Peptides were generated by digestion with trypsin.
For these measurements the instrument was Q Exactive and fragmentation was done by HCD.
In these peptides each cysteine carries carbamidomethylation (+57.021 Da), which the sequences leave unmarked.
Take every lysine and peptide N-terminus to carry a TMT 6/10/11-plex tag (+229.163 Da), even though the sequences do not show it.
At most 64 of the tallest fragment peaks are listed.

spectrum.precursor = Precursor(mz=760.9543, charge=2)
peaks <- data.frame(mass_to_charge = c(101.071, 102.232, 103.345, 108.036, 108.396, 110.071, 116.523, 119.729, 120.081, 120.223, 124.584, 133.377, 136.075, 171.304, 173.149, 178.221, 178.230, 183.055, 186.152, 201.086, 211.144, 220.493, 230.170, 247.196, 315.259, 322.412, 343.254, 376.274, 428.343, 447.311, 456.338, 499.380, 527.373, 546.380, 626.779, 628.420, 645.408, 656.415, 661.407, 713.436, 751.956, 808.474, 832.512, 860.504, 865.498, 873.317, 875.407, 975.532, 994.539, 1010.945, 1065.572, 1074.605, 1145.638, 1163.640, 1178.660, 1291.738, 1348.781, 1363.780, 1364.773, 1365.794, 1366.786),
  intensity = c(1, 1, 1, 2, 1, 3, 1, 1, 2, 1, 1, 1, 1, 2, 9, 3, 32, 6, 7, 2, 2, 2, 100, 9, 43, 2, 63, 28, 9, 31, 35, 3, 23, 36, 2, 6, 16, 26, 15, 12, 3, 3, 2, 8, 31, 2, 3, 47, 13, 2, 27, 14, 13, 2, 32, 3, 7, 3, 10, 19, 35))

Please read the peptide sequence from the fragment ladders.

The neutral mass calculated from the precursor m/z 760.9543 and charge 2+ is 1519.894 Da.

y fragments, read from the C-terminus, starting with one water and one proton (19.018):
y1 376.274: +357.256 = K(+229.16)
y2 447.311: +71.037 = A
y3 546.380: +99.069 = V
y4 661.407: +115.027 = D
y5 808.474: +147.067 = F
y6 865.498: +57.024 = G
y7 994.539: +129.041 = E
y8 1065.572: +71.033 = A
y9 1178.660: +113.088 = L/I
Last y ion to whole peptide (MH+): 342.24 = L/I with the terminal +229.16

b ions in order from the N-terminus, measured from a proton (1.007):
b1 343.254: +342.247 = L/I with the terminal +229.16
b2 456.338: +113.084 = L/I
b3 527.373: +71.035 = A
b4 656.415: +129.042 = E
b5 713.436: +57.021 = G
b6 860.504: +147.068 = F
b7 975.532: +115.028 = D
b8 1074.605: +99.073 = V
b9 1145.638: +71.033 = A
What is left from the last b ion to MH+ less water: 357.25 = K(+229.16)

matched_peptide = IIAEGFDVAK; calculated_mass = 1519.902 Da. Caveat: nothing in these steps tells L from I.

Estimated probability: 90%
Marked peaks:
120.081 imm. F
201.086 int(AE)
230.170 cleaved tag
315.259 a1
343.254 b1
376.274 y1
428.343 a2
447.311 y2
456.338 b2
499.380 a3
527.373 b3
546.380 y3
628.420 a4
656.415 b4
661.407 y4
713.436 b5
751.956 prec-H2O 2+
808.474 y5
832.512 a6
860.504 b6
865.498 y6
975.532 b7
994.539 y7
1065.572 y8
1074.605 b8
1145.638 b9
1178.660 y9